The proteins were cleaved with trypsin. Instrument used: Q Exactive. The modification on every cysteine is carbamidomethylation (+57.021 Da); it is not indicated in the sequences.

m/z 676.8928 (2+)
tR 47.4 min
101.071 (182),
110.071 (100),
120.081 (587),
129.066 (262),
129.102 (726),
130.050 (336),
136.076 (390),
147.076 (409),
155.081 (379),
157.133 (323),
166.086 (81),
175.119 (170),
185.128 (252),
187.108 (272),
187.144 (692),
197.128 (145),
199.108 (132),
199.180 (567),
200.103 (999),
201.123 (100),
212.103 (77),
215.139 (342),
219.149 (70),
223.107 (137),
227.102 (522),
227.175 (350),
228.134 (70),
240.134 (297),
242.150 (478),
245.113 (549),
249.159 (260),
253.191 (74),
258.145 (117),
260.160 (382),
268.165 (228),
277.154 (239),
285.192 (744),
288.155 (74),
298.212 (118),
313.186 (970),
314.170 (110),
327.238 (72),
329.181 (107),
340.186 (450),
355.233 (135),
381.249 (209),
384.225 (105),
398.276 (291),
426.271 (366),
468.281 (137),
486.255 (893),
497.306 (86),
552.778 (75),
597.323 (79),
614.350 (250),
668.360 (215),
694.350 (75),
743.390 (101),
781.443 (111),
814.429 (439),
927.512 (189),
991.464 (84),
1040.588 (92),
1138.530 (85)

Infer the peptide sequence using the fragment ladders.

The neutral mass is 1351.771 Da for the 2+ precursor at m/z 676.8928.

Take water plus a proton (19.018) as the start and read the y series from the C-terminus:
y1 147.076: +128.058 = Q
y2 260.160: +113.084 = L/I
y4 486.255: +226.095 = possibly E + P (order not shown)
y5 614.350: +128.095 = K
y6 743.390: +129.040 = E
y7 814.429: +71.039 = A
y8 927.512: +113.083 = L/I
y9 1040.588: +113.076 = L/I
What is left from the last y ion to MH+: 312.19 = possibly R + R

b-ion ladder, read starting at the N-terminus, from a single proton (1.007):
b ion 129.066: +128.059 = possibly Q, or A + G (order not shown)
b ion 200.103: +71.037 = A
b ion 313.186: +113.083 = L/I
b ion 426.271: +113.085 = L/I

These steps get as far as {128.059}ALLLAEK{226.095}LQ, leaving the gaps open. L = Leu or Ile.

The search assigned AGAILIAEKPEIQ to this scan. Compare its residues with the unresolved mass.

128.059 = AG (calculated 128.059)
226.095 = PE (calculated 226.095)
Total: 1351.771 Da calculated, 1351.771 Da from the precursor.

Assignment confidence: very high, 99%
Explained peaks: 101.071 is a2, 129.066 is b2, 130.050 is y1-NH3, 147.076 is y1, 200.103 is b3, 242.150 is y2-H2O, 260.160 is y2, 285.192 is a4, 298.212 is int(AIL), 313.186 is b4, 314.170 is int(IAE), 329.181 is int(AEK), 340.186 is int(PEI), 355.233 is int(GAIL), 398.276 is a5, 426.271 is b5, 468.281 is int(KPEI), 486.255 is y4, 597.323 is y5-NH3, 614.350 is y5, 743.390 is y6, 814.429 is y7, 927.512 is y8, 1040.588 is y9